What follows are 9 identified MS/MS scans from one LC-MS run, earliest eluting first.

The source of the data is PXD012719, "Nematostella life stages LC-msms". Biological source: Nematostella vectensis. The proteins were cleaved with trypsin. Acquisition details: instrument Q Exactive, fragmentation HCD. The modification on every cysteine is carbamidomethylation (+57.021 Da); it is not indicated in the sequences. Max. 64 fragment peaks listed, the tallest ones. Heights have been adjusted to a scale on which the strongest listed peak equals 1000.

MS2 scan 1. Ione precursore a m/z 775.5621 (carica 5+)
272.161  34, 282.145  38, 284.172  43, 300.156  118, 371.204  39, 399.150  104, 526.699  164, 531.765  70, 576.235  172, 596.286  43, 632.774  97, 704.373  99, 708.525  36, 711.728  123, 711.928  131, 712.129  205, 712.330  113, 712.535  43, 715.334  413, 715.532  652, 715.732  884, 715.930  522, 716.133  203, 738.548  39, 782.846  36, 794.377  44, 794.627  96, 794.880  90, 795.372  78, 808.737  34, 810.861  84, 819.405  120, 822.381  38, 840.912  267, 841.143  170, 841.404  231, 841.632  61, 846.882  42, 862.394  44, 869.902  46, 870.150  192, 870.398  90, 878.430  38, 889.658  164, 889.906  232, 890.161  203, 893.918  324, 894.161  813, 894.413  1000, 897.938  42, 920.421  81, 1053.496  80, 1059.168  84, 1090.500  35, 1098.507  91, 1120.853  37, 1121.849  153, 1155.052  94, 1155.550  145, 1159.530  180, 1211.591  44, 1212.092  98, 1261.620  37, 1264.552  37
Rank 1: EGIPDGEGDESHQVIINEIFKEEDEDKDGYISHK selected as M+2
Reliability: high, 85%
Matched intensity: 48%
Organism: Nematostella vectensis
Order not shown by the fragments: E1-I3, P4-D5, G6-V14, N17-I19, E22-D24, D26-K27, G29-I31, H33-K34
Peaks accounted for: 272.161 = a3, 282.145 = b3-H2O, 284.172 = y2, 300.156 = b3, 371.204 = y3, 399.150 = PDGE internal, 531.765 = y9++, 596.286 = y10++, 704.373 = y6, 715.334 = y31^5, 715.532 = y31^5 isotope, 715.732 = y31^5 2nd isotope, 715.930 = y31^5 3rd isotope, 782.846 = y13++, 819.405 = y7, 846.882 = y14++, 894.413 = b24+++, 920.421 = y15++, 1090.500 = b20++, 1098.507 = y18++, 1120.853 = y29+++, 1155.052 = y19++, 1155.550 = y19++ isotope, 1211.591 = y20++, 1212.092 = y20++ isotope

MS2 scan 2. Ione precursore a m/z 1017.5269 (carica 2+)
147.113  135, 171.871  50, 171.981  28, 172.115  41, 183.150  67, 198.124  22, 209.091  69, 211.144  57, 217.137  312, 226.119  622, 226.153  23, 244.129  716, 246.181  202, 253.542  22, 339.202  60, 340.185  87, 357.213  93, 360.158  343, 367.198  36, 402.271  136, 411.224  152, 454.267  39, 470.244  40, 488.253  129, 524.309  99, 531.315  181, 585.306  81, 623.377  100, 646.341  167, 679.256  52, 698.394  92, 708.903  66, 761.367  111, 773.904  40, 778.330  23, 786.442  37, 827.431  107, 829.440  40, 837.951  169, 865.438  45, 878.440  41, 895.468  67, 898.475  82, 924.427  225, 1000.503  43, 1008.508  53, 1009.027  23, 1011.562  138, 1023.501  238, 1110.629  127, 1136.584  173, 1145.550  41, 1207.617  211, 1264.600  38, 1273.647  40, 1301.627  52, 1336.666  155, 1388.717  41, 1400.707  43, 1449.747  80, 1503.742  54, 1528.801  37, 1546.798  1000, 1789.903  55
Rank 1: MLDKPIEAIVYDDEGVVK
Reliability: very high, 99%
Matched intensity: 80%
Organism: Nematostella vectensis
Specificity: one end was not made by the enzyme
Order not shown by the fragments: M1-L2, G15-V16
Peaks accounted for: 147.113 = y1, 183.150 = PI-CO internal, 211.144 = PI internal, 217.137 = a2, 226.153 = KP internal, 244.129 = DK internal, 246.181 = y2, 340.185 = PIE internal, 357.213 = LDK internal, 360.158 = b3, 402.271 = y4, 411.224 = PIEA internal, 454.267 = LDKP internal, 470.244 = b4-H2O, 488.253 = b4, 524.309 = PIEAI internal, 531.315 = y5, 585.306 = b5, 623.377 = PIEAIV internal, 646.341 = y6, 698.394 = b6, 761.367 = y7, 773.904 = y14++, 827.431 = b7, 829.440 = y15-NH3++, 837.951 = y15++, 895.468 = y16++, 898.475 = b8, 924.427 = y8, 1011.562 = b9, 1023.501 = y9, 1110.629 = b10, 1136.584 = y10, 1207.617 = y11, 1336.666 = y12, 1388.717 = b12, 1449.747 = y13, 1503.742 = b13, 1528.801 = y14-H2O, 1546.798 = y14

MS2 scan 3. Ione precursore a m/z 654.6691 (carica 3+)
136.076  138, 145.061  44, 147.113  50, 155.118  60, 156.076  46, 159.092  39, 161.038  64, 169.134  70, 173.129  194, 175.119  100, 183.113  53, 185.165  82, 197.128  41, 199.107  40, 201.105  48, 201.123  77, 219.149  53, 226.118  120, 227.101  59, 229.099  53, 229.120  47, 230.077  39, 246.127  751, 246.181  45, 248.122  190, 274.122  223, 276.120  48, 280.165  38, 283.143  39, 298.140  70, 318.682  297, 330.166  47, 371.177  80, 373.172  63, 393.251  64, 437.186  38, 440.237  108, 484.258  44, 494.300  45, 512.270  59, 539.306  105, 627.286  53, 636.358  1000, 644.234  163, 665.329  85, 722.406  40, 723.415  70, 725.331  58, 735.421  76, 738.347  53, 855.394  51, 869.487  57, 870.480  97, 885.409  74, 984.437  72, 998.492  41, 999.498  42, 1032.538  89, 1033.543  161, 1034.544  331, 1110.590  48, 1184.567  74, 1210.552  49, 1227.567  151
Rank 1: (carb)-TVELDHFLNDVPVQHR
Reliability: high, 85%
Matched intensity: 33%
Organism: Nematostella vectensis
Order not shown by the fragments: V2-E3, L4-H6, N9-D10, Q14-H15
Peaks accounted for: 145.061 = b1, 175.119 = y1, 226.118 = b2-H2O, 318.682 = y5++, 373.172 = b3, 440.237 = y3, 539.306 = y4, 636.358 = y5, 735.421 = y6, 738.347 = b6, 885.409 = b7, 998.492 = b8, 999.498 = b8 isotope, 1227.567 = b10

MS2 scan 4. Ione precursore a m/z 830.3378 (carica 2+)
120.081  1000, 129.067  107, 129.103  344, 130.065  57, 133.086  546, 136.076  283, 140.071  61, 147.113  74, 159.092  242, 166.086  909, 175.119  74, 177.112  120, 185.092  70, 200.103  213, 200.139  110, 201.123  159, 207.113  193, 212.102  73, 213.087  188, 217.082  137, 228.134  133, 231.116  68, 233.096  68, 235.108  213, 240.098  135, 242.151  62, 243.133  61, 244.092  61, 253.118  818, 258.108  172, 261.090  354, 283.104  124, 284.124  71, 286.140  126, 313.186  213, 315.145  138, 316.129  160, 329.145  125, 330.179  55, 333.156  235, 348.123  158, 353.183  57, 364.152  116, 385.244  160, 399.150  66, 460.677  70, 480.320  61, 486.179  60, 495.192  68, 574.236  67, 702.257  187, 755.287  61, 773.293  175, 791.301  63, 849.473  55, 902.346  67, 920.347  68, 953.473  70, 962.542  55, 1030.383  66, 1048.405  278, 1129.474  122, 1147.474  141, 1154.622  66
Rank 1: ETADSDTAEQVMESF
Reliability: high, 90%
Matched intensity: 55%
Specificity: one end was not made by the enzyme
Order not shown by the fragments: E1-A8, M12-E13
Peaks accounted for: 120.081 = Imm-F, 166.086 = y1, 200.139 = QV-CO internal, 213.087 = b2-H2O, 217.082 = DT internal, 228.134 = QV internal, 231.116 = VM internal, 233.096 = ME-CO internal, 235.108 = y2-H2O, 240.098 = EQ-H2O internal, 253.118 = y2, 258.108 = EQ internal, 261.090 = ME internal, 284.124 = b3-H2O, 329.145 = AEQ internal, 348.123 = MES internal, 364.152 = y3-H2O, 399.150 = b4-H2O, 486.179 = b5-H2O, 495.192 = y4-H2O, 702.257 = b7-H2O, 773.293 = b8-H2O, 791.301 = b8, 920.347 = b9, 1048.405 = b10, 1147.474 = b11

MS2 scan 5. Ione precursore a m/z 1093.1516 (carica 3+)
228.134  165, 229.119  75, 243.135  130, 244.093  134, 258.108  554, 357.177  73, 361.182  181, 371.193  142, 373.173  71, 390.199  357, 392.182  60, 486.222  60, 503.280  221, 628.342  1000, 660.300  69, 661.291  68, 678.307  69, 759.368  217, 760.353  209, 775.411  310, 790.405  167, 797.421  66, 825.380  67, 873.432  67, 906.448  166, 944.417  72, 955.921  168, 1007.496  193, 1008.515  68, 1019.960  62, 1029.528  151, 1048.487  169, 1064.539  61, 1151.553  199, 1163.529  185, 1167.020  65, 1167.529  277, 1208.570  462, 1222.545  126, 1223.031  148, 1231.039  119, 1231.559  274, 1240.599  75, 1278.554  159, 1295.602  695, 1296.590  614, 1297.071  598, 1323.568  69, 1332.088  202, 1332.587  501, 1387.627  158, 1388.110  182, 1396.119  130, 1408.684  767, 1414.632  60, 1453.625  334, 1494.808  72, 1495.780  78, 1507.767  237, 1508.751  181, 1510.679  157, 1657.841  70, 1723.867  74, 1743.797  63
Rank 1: GAELDQAMQFFQFDRDVDDEETWINEK selected as M+1
Reliability: very high, 99%
Matched intensity: 39%
Organism: Nematostella vectensis
Order not shown by the fragments: G1-E3, F13-V17, T22-W23, N25-K27
Peaks accounted for: 258.108 = b3, 357.177 = LDQ internal, 371.193 = b4, 373.173 = y3-NH3, 390.199 = y3, 486.222 = b5, 503.280 = y4, 790.405 = y6, 944.417 = b9, 955.921 = y15++, 1019.960 = y16++, 1048.487 = y8, 1163.529 = y9, 1167.020 = y18++, 1167.529 = y18++ isotope, 1222.545 = y19-NH3++, 1231.039 = y19++, 1278.554 = y10, 1296.590 = y20++, 1323.568 = y21-NH3++, 1332.088 = y21++, 1332.587 = y21++ isotope, 1387.627 = y22-NH3++, 1396.119 = y22++, 1453.625 = y23++

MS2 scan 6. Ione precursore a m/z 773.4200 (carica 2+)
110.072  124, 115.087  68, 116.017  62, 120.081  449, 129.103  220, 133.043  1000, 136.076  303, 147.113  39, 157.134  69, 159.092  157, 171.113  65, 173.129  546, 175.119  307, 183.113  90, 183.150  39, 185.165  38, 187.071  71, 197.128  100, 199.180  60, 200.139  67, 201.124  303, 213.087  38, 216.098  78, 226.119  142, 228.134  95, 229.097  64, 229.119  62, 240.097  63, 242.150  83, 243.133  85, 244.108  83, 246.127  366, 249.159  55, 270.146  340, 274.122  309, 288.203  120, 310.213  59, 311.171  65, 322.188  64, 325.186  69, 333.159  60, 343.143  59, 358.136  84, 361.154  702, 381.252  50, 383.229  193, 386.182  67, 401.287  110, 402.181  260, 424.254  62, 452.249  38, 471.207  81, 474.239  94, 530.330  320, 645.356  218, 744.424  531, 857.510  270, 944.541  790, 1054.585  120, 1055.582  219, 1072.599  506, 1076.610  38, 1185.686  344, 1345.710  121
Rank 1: SLCLQSIVDEIIR
Reliability: very high, 99%
Matched intensity: 68%
Organism: Nematostella vectensis
Specificity: one end was not made by the enzyme
Order not shown by the fragments: S1-L2
Peaks accounted for: 133.043 = Imm-C(cam), 173.129 = a2, 175.119 = y1, 183.113 = b2-H2O, 201.124 = b2, 216.098 = QS internal, 242.150 = LQ internal, 243.133 = EI internal, 246.127 = LC-CO internal, 274.122 = LC internal, 288.203 = y2, 333.159 = a3, 343.143 = b3-H2O, 361.154 = b3, 401.287 = y3, 402.181 = CLQ internal, 474.239 = b4, 530.330 = y4, 645.356 = y5, 744.424 = y6, 857.510 = y7, 944.541 = y8, 1054.585 = y9-H2O, 1055.582 = y9-NH3, 1072.599 = y9, 1185.686 = y10, 1345.710 = y11

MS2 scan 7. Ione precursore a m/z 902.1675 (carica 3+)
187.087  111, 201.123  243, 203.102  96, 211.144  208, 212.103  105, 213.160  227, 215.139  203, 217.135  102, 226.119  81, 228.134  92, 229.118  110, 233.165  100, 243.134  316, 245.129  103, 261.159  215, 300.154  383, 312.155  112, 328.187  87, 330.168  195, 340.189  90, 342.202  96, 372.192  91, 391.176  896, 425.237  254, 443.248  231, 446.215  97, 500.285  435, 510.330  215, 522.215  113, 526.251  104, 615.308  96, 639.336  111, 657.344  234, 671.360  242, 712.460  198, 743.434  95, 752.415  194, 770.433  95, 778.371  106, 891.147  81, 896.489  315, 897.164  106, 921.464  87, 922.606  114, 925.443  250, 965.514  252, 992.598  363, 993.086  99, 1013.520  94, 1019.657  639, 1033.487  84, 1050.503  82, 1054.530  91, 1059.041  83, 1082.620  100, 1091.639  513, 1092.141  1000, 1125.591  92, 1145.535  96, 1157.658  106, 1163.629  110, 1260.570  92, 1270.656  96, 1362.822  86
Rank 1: FGWMPTPEGPLKTELPPLPIEILK selected as M+1
Reliability: high, 90%
Matched intensity: 36%
Order not shown by the fragments: F1-W3, P5-T6, P7-K12, T13-L15, P17-L18, P19-K24
Peaks accounted for: 187.087 = b2-H2O, 340.189 = ELP internal, 391.176 = b3, 510.330 = y9++, 522.215 = b4, 712.460 = y6, 922.606 = y8, 992.598 = y18++, 1019.657 = y9, 1091.639 = y20++, 1092.141 = y20++ isotope, 1362.822 = y12

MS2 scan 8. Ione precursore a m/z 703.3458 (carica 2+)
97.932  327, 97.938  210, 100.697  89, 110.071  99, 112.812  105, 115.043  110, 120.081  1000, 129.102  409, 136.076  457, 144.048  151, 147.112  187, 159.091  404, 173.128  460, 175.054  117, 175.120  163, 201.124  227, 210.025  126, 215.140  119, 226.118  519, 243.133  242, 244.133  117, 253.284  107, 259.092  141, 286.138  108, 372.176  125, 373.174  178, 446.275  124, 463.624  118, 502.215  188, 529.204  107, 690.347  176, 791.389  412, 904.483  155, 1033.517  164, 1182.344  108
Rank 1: (carb)-SLEELTEDWLK
Reliability: high, 90%
Matched intensity: 40%
Organism: Nematostella vectensis
Order not shown by the fragments: S1-L2, E7-D8, W9-L10
Peaks accounted for: 129.102 = y1-H2O, 147.112 = y1, 159.091 = Imm-W, 226.118 = b2-H2O, 244.133 = b2, 372.176 = LEE internal, 373.174 = b3, 446.275 = y3, 502.215 = b4, 690.347 = y5, 791.389 = y6, 904.483 = y7, 1033.517 = y8

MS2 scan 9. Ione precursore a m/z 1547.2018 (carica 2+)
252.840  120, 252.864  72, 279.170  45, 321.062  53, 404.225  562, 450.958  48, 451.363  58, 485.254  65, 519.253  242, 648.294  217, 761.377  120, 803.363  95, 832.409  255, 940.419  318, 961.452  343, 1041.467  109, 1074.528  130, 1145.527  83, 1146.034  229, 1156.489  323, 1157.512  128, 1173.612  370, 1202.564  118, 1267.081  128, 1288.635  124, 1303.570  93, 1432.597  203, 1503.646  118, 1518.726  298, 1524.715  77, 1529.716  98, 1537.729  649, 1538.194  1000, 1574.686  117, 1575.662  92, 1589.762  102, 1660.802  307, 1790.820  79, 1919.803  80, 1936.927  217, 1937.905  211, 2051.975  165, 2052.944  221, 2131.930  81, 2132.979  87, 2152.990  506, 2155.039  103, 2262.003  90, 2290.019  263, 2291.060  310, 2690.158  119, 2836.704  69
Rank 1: MATAADELHTDFEAATEDVIEALEDTQR selected as M+1
Reliability: very high, 99%
Matched intensity: 71%
Organism: Nematostella vectensis
Order not shown by the fragments: M1-L8, T16-E17, T26-R28
Peaks accounted for: 404.225 = y3, 519.253 = y4, 648.294 = y5, 761.377 = y6, 803.363 = b8, 832.409 = y7, 940.419 = b9, 961.452 = y8, 1041.467 = b10, 1074.528 = y9, 1145.527 = y20++, 1146.034 = y20++ isotope, 1156.489 = b11, 1157.512 = b22-H2O++, 1173.612 = y10, 1288.635 = y11, 1303.570 = b12, 1432.597 = b13, 1503.646 = b14, 1518.726 = y13, 1538.194 = precursor-NH3++, 1574.686 = b15, 1589.762 = y14, 1660.802 = y15, 1919.803 = b18, 1936.927 = y17, 2051.975 = y18, 2131.930 = b20, 2152.990 = y19, 2290.019 = y20